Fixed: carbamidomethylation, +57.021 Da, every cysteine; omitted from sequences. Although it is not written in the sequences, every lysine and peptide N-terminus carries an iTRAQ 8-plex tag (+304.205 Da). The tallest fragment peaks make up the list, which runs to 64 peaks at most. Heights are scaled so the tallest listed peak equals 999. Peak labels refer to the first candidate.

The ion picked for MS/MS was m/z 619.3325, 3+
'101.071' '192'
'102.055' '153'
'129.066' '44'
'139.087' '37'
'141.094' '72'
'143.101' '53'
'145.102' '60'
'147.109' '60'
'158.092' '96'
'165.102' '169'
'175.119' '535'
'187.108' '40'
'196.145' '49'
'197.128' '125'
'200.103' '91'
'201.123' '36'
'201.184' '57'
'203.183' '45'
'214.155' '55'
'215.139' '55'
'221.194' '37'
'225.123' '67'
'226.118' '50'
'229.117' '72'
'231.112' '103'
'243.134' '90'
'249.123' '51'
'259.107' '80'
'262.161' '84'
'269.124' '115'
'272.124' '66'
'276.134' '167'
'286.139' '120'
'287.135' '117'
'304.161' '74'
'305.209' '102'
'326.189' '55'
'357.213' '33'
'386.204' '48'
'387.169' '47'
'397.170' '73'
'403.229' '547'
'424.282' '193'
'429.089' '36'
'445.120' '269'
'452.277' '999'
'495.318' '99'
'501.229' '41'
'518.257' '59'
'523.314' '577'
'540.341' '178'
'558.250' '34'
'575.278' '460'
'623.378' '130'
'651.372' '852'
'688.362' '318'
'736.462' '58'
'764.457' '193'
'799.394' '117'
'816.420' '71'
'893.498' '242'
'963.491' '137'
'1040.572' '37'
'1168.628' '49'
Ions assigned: Imm-Q at 101.071 | Imm-E at 102.055 | y1-NH3 at 158.092 | y1 at 175.119 | internal AQ at 200.103 | internal VE-CO at 201.123 | internal LE-CO at 215.139 | internal LE-H2O at 225.123 | internal VE at 229.117 | internal LE at 243.134 | internal GDV at 272.124 | internal FQ at 276.134 | internal LGD at 286.139 | y2-NH3 at 287.135 | y2 at 304.161 | intact tag at 305.209 | y3-NH3 at 386.204 | y3 at 403.229 | a1 at 424.282 | b1 at 452.277 | a2 at 495.318 | y4-NH3 at 501.229 | y4 at 518.257 | b2 at 523.314 | y5-NH3 at 558.250 | y5 at 575.278 | a3 at 623.378 | b3 at 651.372 | y6 at 688.362 | a4 at 736.462 | b4 at 764.457 | y7-NH3 at 799.394 | y7 at 816.420 | b5 at 893.498 | y8 at 963.491 | b6 at 1040.572 | b7 at 1168.628
Candidates, best first:
#1 FAQLEFQLGDVER	0.99
Molecular formula: C77[13C]7H130N21[15N]O25
Calculated mass: 1854.9783 Da
Intensity explained: 78%
Bond coverage: 12 of 12
Observed mass: 1854.976 Da

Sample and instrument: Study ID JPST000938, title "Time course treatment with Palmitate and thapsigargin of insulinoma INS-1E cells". Sampled organism(s): Rattus rattus. The protease used was trypsin. Instrument: LTQ Orbitrap Velos; fragmentation: HCD.